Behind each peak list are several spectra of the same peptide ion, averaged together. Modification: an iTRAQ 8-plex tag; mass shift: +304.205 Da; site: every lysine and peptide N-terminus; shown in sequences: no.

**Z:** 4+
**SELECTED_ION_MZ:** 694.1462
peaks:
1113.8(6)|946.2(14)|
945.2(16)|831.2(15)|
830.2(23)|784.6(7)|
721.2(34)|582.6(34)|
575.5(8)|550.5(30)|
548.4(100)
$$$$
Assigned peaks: 548.4 -> y2, 721.2 -> y10 2+, 582.6 -> b9 2+, 830.2 -> b14-H2O 2+
Candidate: IIAGTAANM[Oxidation]GIDIDPPILEPK [tentative, 60%]

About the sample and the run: The sample under study is from Arabidopsis thaliana. Fragmentation | CID. Fragment masses are of low resolution, good to about 0.5 m/z.